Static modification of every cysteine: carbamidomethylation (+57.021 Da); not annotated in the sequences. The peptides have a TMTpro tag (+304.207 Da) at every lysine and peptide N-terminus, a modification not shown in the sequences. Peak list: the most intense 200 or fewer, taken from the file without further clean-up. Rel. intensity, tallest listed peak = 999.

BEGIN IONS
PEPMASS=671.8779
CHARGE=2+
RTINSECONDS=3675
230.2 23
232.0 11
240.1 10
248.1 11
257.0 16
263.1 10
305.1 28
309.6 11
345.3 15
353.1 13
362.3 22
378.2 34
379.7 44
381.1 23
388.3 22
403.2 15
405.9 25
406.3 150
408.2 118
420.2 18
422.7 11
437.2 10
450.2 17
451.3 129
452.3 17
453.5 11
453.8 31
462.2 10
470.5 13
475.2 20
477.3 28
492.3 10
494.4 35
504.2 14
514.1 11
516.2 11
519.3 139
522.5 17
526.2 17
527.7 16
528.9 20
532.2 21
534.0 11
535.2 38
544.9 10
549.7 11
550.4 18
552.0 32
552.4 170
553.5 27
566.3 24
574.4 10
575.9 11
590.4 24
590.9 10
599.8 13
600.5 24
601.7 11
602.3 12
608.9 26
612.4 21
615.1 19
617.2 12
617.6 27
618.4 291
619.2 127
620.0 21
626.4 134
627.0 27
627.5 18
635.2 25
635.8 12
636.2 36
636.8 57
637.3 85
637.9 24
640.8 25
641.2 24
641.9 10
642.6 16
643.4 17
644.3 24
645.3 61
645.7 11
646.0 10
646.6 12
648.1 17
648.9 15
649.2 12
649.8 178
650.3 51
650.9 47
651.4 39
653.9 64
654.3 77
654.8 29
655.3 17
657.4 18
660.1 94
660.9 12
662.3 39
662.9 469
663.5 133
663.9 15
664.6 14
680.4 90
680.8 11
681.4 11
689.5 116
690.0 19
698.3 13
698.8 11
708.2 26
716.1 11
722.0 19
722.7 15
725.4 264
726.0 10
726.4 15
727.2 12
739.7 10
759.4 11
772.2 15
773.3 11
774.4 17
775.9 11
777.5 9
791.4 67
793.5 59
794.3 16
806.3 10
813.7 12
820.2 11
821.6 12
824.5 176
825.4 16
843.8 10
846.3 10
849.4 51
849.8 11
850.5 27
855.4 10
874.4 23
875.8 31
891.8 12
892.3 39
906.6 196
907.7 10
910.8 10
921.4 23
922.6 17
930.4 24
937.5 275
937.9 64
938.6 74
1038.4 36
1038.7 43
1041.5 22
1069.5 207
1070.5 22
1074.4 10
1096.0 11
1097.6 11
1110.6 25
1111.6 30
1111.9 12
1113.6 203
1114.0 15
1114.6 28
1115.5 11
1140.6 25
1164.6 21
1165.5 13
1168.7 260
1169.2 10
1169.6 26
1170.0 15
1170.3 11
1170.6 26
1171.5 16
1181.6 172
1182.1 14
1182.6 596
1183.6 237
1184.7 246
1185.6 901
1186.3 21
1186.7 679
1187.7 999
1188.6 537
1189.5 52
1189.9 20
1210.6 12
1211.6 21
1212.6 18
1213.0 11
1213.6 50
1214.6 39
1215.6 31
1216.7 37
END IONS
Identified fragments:
* 378.2 = a1
* 406.3 = b1
* 477.3 = y4-NH3
* 494.4 = y4
* 519.3 = b2
* 590.4 = a3
* 600.5 = b3-H2O
* 601.7 = b3-H2O iso1
* 618.4 = b3
* 619.2 = b3 iso1
* 637.3 = y5-NH3
* 654.3 = y5
* 662.9 = precursor-H2O++
* 689.5 = b4
* 725.4 = y6
* 824.5 = y7
* 825.4 = y7 iso1
* 906.6 = b6
* 907.7 = b6 iso1
* 937.5 = y8
* 1069.5 = b7
* 1070.5 = b7 iso1
* 1168.7 = b8
Likeliest peptide: TLVACGYVR (confidence 0.99)
Modified residues: only the fixed ones
Chemical formula: C53[13C]7H100N14[15N]2O16S
Precursor mass error: +1.0 ppm
Explained intensity: 25%
Bond coverage: 8 of 8
Order not fixed by the main ion series: none

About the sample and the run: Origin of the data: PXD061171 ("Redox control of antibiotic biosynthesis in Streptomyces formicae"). Sample origin: Streptomyces formicae. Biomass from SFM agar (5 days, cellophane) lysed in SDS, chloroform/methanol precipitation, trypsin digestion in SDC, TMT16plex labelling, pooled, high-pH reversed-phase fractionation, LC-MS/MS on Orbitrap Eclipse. Sample conditions: material: whole-cell biomass; medium: SFM agar; time: 5 days growth. Proteins were proteolysed with trypsin. The spectra come from Orbitrap Eclipse, and fragmentation was by CID. The fragment scans are low resolution (about ±0.5 m/z).